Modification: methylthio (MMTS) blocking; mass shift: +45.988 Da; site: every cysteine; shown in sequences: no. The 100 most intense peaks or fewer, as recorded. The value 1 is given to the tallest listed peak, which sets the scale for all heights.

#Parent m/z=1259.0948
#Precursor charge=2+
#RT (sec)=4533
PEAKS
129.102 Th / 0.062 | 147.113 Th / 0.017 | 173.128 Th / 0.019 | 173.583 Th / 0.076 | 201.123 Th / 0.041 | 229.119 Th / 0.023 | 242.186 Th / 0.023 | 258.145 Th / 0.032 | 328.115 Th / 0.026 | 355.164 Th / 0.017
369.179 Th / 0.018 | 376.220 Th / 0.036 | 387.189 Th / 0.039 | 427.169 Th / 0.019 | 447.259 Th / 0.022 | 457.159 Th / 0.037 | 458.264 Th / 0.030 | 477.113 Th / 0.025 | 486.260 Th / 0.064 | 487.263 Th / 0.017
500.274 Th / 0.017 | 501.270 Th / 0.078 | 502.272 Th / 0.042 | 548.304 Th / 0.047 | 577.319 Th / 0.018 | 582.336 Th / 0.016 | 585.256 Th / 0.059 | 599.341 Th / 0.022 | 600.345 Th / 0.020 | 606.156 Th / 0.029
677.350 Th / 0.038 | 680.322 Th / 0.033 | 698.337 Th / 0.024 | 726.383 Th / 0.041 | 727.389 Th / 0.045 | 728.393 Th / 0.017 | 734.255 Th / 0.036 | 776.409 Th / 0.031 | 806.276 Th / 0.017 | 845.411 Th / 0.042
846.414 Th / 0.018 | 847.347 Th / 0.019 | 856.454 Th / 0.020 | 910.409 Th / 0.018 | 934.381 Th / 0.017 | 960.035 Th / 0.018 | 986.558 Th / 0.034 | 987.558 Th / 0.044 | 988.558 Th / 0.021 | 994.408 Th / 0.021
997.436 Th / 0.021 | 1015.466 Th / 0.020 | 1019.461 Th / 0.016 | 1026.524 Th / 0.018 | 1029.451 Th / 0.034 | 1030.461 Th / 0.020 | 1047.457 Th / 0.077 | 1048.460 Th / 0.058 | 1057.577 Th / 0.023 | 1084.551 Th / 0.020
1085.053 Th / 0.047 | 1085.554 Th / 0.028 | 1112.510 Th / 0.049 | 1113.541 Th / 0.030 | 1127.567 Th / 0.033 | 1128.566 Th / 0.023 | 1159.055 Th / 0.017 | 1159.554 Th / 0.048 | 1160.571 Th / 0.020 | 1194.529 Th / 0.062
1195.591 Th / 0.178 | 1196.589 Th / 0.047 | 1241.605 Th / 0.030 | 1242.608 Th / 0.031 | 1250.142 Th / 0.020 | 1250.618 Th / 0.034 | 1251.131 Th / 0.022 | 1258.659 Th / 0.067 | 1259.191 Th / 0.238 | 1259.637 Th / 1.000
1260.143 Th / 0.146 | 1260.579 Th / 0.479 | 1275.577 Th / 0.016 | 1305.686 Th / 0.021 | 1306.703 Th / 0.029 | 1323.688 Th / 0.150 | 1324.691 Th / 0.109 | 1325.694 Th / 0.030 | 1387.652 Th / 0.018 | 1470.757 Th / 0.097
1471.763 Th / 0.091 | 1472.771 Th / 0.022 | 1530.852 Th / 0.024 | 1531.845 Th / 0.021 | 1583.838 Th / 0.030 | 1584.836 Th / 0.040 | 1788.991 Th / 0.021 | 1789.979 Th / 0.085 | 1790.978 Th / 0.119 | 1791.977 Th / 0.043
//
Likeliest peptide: SICPDDEKIFPVTSYVETATQK (confidence 99%)
Mass error: -2.6 ppm; Explained intensity: 29%; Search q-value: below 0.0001; From protein: Prolactin-induced protein (Sval2, Q99N75); Position in protein: 119-140; Protein's organism: Mus musculus; Measured neutral mass: 2516.175 Da; Stretches of unproven order: S1-I2, P4-E7, P11-V12, S14-Y15, T20-Q21
Fragment assignments:
y1-H2O: 129.102
y1: 147.113
a2: 173.128
b2: 201.123
y2-NH3: 258.145
int. PDD: 328.115
y3: 376.220
y4: 447.259
int. PDDE: 457.159
int. CPDD: 477.113
y5: 548.304
int. PDDEK: 585.256
y6: 677.350
int. PDDEKI: 698.337
y7: 776.409
b7: 806.276
y15++: 856.454
b8: 934.381
a9: 1019.461
y9: 1026.524
b9-H2O: 1029.451
b9-H2O iso1: 1030.461
b9: 1047.457
b9 iso1: 1048.460
y19++: 1084.551
y19++ iso1: 1085.053
y19++ iso2: 1085.554
y10: 1127.567
y10 iso1: 1128.566
y20++: 1159.055
b10: 1194.529
y12-H2O: 1305.686
y12: 1323.688
y12 iso1: 1324.691
y12 iso2: 1325.694
y13: 1470.757
y13 iso1: 1471.763
y13 iso2: 1472.771
y14: 1583.838
y14 iso1: 1584.836
Probable co-eluting peptide: VETGVLKPGMVVTFAPVNVTTEVK, charge 2, m/z 1258.19; its peaks: b2 229.119, b4 387.189, b5 486.260, y5 577.319, b6 599.341, y9 986.558

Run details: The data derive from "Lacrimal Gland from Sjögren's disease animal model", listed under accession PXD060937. Organism of origin: Mus musculus. Recorded for this sample: material: lacrimal gland; strain: BALB/c; health: healthy control; time: 38 weeks of age; extract: urea lysate, S-Trap tryptic digest. Digestion enzyme: trypsin. Data were collected with HCD fragmentation on Orbitrap Fusion ETD.